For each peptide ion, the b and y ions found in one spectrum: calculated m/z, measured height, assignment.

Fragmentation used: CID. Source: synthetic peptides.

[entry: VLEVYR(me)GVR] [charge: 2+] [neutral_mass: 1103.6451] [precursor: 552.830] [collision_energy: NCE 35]
m/z, Rel. Int., annotation
175.119, 22, y1
213.160, 23, b2
251.166, 1, y4^2
274.187, 2, y2
331.209, 32, y3
332.698, 5, y5^2
342.202, 28, b3
382.232, 100, y6^2
387.729, 3, b6^2
416.240, 2, b7^2
441.271, 10, b4
446.754, 14, y7^2
465.774, 3, b8^2
501.326, 5, y4
503.296, 13, y8^2
604.334, 5, b5
664.389, 6, y5
763.457, 5, y6
774.451, 14, b6
831.472, 6, b7
892.500, 7, y7
930.541, 73, b8

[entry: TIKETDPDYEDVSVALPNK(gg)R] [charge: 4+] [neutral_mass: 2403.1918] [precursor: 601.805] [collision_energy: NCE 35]
m/z, Rel. Int., annotation
215.139, 4, b2
247.817, 1, y5^3
314.680, 16, y4^2
343.234, 2, b3
344.679, 7, b6^2
371.222, 9, y5^2
393.206, 2, b7^2
406.741, 4, y6^2
417.257, 1, y2
450.719, 15, b8^2
456.275, 4, y7^2
472.277, 5, b4
499.791, 11, y8^2
502.263, 33, y12^3
531.300, 4, y3
532.251, 28, b9^2
540.606, 3, y13^3
549.325, 9, y9^2
573.324, 100, b5
606.838, 15, y10^2
611.299, 4, y15^3
628.353, 55, y4
644.981, 1, y16^3
654.286, 4, b11^2
671.360, 71, y11^2
688.351, 52, b6
703.820, 6, b12^2
730.694, 87, y18^3
741.437, 11, y5
744.034, 3, b19^3
747.336, 4, b13^2
752.891, 66, y12^2
768.389, 3, y19^3
785.404, 1, b7
796.870, 3, b14^2
810.405, 7, y13^2
812.474, 10, y6
832.388, 14, b15^2
858.931, 11, y14^2
888.931, 2, b16^2
900.431, 16, b8
911.542, 1, y7
937.457, 1, b17^2
998.574, 2, y8
1063.494, 1, b9

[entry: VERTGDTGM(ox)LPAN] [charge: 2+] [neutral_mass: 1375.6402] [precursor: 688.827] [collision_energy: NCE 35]
m/z, Rel. Int., annotation
301.151, 40, y3
385.219, 5, b3
414.235, 9, y4
486.267, 2, b4
538.756, 6, b10^2
543.289, 3, b5
574.772, 2, y11^2
587.282, 9, b11^2
618.292, 5, y6
622.801, 57, b12^2
658.315, 11, b6
719.339, 6, y7
759.363, 6, b7
816.385, 2, b8
834.366, 1, y8
891.388, 1, y9
963.420, 12, b9
992.435, 6, y10
1076.504, 100, b10
1148.536, 2, y11
1244.594, 2, b12

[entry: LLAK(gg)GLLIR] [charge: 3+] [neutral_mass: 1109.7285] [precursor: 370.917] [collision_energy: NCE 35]
m/z, Rel. Int., annotation
175.119, 3, y1
201.147, 8, y3^2
227.175, 26, b2
257.689, 3, y4^2
270.679, 11, b4^2
286.200, 2, y5^2
288.203, 28, y2
298.213, 5, b3
299.190, 3, b5^2
355.732, 40, b6^2
401.287, 58, y3
407.269, 10, y6^2
412.274, 14, b7^2
442.787, 100, y7^2
499.329, 26, y8^2
514.371, 4, y4
540.350, 4, b4
571.393, 11, y5
597.372, 10, b5
710.456, 7, b6

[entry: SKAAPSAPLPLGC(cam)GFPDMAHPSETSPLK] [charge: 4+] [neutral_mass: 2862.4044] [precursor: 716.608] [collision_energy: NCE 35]
m/z, Rel. Int., annotation
355.695, 3, b8^2
358.208, 2, b4
412.237, 2, b9^2
460.764, 2, b10^2
470.562, 2, y13^3
517.306, 5, b11^2
545.816, 3, b12^2
591.936, 4, y16^3
599.300, 4, y11^2
610.943, 3, y17^3
613.330, 7, b7
625.832, 4, b13^2
648.638, 1, y18^3
654.342, 1, b14^2
674.372, 1, y6
680.989, 100, y19^3
705.340, 20, y13^2
727.877, 2, b15^2
751.034, 14, y21^3
774.713, 3, y22^3
778.874, 4, y14^2
803.724, 2, y23^3
807.385, 17, y15^2
823.467, 21, b9
833.917, 1, b17^2
836.075, 4, y24^3
836.395, 13, b25^3
858.457, 2, y8
859.754, 3, y25^3
868.746, 1, b26^3
883.433, 2, y26^3
887.400, 14, y16^2
915.911, 29, y17^2
972.453, 6, y18^2
1020.979, 25, y19^2
1033.604, 3, b11
1090.625, 1, b12

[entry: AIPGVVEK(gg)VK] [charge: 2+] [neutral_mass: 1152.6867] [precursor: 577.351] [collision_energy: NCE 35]
m/z, Rel. Int., annotation
485.290, 100, y8^2
716.430, 2, y5
969.573, 3, y8
1007.588, 1, b9

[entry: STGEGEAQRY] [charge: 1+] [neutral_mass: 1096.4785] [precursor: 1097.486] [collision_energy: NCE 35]
m/z, Rel. Int., annotation
338.182, 1, y2
432.173, 1, b5
466.241, 3, y3
537.278, 46, y4
561.215, 3, b6
632.252, 1, b7
723.342, 100, y6
760.311, 3, b8
852.385, 3, y7
909.406, 8, y8
916.412, 33, b9
1010.454, 4, y9

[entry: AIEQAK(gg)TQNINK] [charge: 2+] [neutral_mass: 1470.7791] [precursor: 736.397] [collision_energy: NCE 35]
m/z, Rel. Int., annotation
261.156, 30, y2
314.171, 10, b3
374.240, 15, y3
442.230, 15, b4
480.267, 5, y7^2
488.283, 43, y4
492.759, 1, b8^2
513.267, 24, b5
515.786, 6, y8^2
549.781, 3, b9^2
579.815, 23, y9^2
606.323, 3, b10^2
616.341, 37, y5
644.336, 55, y10^2
663.344, 10, b11^2
700.878, 27, y11^2
717.389, 100, y6
755.405, 31, b6
856.452, 15, b7
959.527, 63, y7
984.511, 22, b8
1030.564, 51, y8
1098.554, 19, b9
1158.623, 12, y9
1211.638, 38, b10
1287.665, 8, y10
1325.681, 11, b11

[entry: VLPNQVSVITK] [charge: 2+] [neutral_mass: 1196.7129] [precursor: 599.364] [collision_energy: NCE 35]
m/z, Rel. Int., annotation
213.160, 2, b2
493.287, 100, y9^2
547.345, 1, y5
549.830, 2, y10^2
985.568, 10, y9

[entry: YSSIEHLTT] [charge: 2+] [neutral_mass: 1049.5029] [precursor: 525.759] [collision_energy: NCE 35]
m/z, Rel. Int., annotation
221.113, 12, y2
251.103, 41, b2
300.653, 4, y5^2
334.197, 1, y3
338.135, 4, b3
400.711, 5, y7^2
415.706, 5, b7^2
444.227, 6, y8^2
451.219, 6, b4
466.230, 59, b8^2
471.256, 17, y4
580.261, 6, b5
600.299, 24, y5
713.383, 15, y6
717.320, 10, b6
800.415, 100, y7
830.404, 23, b7
887.447, 17, y8
931.452, 56, b8

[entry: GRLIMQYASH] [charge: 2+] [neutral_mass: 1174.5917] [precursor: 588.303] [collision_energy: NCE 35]
m/z, Rel. Int., annotation
214.130, 3, b2
243.109, 25, y2
286.173, 3, b5^2
303.138, 1, y5^2
314.146, 10, y3
327.214, 3, b3
425.200, 7, y7^2
431.734, 6, b7^2
440.298, 15, b4
467.252, 6, b8^2
477.209, 20, y4
481.742, 3, y8^2
510.768, 6, b9^2
559.792, 13, y9^2
571.338, 56, b5
605.268, 4, y5
699.397, 24, b6
736.308, 11, y6
849.392, 4, y7
862.460, 28, b7
933.497, 73, b8
962.476, 7, y8
1020.530, 100, b9